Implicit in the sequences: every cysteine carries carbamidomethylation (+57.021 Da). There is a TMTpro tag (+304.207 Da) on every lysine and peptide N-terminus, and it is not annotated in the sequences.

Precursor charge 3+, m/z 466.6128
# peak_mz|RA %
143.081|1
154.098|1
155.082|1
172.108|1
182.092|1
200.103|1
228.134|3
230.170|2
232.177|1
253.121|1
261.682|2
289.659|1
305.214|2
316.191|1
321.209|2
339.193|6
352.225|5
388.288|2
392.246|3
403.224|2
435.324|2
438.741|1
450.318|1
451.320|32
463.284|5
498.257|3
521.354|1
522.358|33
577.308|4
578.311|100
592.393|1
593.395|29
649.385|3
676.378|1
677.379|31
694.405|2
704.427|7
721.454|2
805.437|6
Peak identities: b3 at 578.31 | y2 at 522.36 | y1 at 451.32 | b4 at 677.38 | y3 at 593.40 | y4-NH3 at 704.43 | b5 at 805.44 | b2 at 463.28 | VQ internal at 228.13 | a4 at 649.39 | b1 at 392.25 | cleaved tag at 305.21 | y2++ at 261.68 | y4 at 721.45 | QA-CO internal at 172.11 | AA internal at 143.08 | QA internal at 200.10
ID: SADVQAAK
Certainty: 0.99
Other contenders: n/a
Intensity explained: 86%; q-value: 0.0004; Source protein: Cytochrome b-c1 complex subunit 2, mitochondrial (Uqcrc2, Q9DB77); Residues: 368-375; Cleavage: one end was not made by the enzyme; Order not shown by the fragments: none

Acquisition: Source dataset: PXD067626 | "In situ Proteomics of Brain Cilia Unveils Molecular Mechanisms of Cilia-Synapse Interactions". Species of origin: Mus musculus. Proteins were proteolysed with trypsin. For these spectra the fragmentation method was HCD.